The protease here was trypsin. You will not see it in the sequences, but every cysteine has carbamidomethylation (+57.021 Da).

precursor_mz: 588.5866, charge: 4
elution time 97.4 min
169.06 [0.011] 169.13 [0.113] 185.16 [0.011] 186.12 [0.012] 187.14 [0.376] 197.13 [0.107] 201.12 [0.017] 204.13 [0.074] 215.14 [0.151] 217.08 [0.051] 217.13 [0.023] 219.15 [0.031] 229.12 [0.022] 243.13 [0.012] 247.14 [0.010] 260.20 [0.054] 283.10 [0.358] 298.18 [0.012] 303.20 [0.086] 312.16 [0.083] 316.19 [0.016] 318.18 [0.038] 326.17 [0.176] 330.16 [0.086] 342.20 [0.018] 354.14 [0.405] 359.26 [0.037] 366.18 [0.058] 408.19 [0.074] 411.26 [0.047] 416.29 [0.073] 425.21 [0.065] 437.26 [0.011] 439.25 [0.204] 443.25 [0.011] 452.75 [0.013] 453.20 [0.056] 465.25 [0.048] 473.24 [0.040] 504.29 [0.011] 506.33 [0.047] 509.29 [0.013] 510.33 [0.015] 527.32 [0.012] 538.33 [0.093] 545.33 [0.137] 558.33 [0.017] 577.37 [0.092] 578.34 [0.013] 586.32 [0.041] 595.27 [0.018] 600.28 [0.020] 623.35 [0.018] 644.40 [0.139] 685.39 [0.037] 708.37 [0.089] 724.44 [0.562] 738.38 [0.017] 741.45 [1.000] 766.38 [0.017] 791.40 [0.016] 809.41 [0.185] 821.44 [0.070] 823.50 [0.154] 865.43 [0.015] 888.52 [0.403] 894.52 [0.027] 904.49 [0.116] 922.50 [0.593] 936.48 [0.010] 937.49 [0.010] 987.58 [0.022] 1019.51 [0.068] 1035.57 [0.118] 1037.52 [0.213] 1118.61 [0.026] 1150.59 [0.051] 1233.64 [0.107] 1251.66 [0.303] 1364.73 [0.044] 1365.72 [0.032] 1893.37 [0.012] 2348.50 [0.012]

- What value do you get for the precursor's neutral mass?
  2350.317 Da. Working: subtract the proton mass 1.00728 from the m/z, then multiply by 4.

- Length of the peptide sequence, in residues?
  The peptide has 22 residues.

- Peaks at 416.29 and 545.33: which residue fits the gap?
  The spacing comes out at 129.04. That corresponds to glutamate (E), residue mass 129.04.

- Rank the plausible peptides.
  TLTAVHDAILTDLVFPVEIVGK (confidence 99%)

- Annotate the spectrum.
  204.13 -> y_2; 303.20 -> y_3; 416.29 -> y_4; 545.33 -> y_5; 644.40 -> y_6; 741.45 -> y_7; 888.52 -> y_8; 215.14 -> b_2; 316.19 -> b_3; 623.35 -> b_6; 738.38 -> b_7; 809.41 -> b_8; 922.50 -> b_9; 1251.66 -> b_12; 1364.73 -> b_13; 186.12 -> y_2-H2O; 527.32 -> y_5-H2O; 197.13 -> b_2-H2O; 298.18 -> b_3-H2O; 904.49 -> b_9-H2O; 452.75 -> b_9-H2O++; 509.29 -> b_10-H2O++; 1118.61 -> b_11-H2O; 1233.64 -> b_12-H2O; 187.14 -> a_2; 201.12 -> internal-DL-CO; 217.08 -> internal-TD; 219.15 -> internal-VF-CO; 229.12 -> internal-DL; 243.13 -> internal-EI; 247.14 -> internal-VF; 312.16 -> internal-LTD-H2O; 326.17 -> internal-PVE; 330.16 -> internal-LTD; 342.20 -> internal-VEI; 439.25 -> internal-PVEI; 443.25 -> internal-ILTD; 473.24 -> internal-FPVE; 538.33 -> internal-PVEIV